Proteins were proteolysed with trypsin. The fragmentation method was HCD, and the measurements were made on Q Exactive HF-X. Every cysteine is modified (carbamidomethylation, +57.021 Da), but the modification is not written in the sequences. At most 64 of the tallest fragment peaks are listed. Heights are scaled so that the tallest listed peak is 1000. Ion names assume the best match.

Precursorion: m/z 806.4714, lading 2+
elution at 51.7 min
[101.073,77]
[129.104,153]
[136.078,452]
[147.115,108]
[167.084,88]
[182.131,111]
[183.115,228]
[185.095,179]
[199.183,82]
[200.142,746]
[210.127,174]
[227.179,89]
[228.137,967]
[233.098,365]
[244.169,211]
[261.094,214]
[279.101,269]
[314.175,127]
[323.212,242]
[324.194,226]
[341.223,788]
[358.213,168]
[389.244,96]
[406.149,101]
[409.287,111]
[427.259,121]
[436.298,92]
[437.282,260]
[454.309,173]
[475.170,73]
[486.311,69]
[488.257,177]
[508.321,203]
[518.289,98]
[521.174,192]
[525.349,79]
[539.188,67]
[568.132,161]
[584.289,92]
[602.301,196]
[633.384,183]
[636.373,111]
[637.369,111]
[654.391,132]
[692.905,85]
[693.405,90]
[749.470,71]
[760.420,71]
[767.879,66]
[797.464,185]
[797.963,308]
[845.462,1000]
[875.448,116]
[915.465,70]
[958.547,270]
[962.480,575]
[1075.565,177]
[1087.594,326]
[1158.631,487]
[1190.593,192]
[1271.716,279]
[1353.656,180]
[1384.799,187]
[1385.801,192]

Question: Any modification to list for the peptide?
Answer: No, there is none to report.

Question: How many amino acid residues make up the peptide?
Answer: Residue count: 14.

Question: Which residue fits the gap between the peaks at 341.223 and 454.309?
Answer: Peak-to-peak difference 113.086; matches leucine or isoleucine (L/I), residue mass 113.084.

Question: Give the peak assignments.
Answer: 147.115 (y1 +K), 244.169 (y2 +P), 358.213 (y3 +N), 486.311 (y4 +K), 633.384 (y5 +F), 845.462 (y7 +PD), 958.547 (y8 +I), 1087.594 (y9 +E), 1158.631 (y10 +A), 1271.716 (y11 +L), 1384.799 (y12 +L), 692.905 (y12 2+), 228.137 (b2 +QV), 341.223 (b3 +L), 454.309 (b4 +L), 525.349 (b5 +A), 654.391 (b6 +E), 129.104 (y1-H2O), 210.127 (b2-H2O), 323.212 (b3-H2O), 324.194 (b3-NH3), 436.298 (b4-H2O), 437.282 (b4-NH3), 508.321 (b5-NH3), 637.369 (b6-NH3), 749.470 (b7-H2O), 101.073 (a1), 200.142 (a2), 797.464 (precursor-H2O 2+), 797.963 (precursor-NH3 2+), 199.183 (int(LL-CO)), 227.179 (int(LL)), 314.175 (int(LAE)), 427.259 (int(LLAE)), 488.257 (int(PDFK)), 602.301 (int(PDFKN)), 693.405 (y12 2+ isotope), 1385.801 (y12 isotope)

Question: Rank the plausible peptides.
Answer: QVLLAEIPDFKNPK
Probability: 99%
Likely co-fragmented peptide: EMYDISDEIELEK, 2+, precursor 807.38. Ions: 261.094 (b2), 389.244 (y3), 518.289 (y4), 539.188 (b4), 760.420 (y6), 875.448 (y7), 962.480 (y8), 1075.565 (y9), 1190.593 (y10), 1353.656 (y11)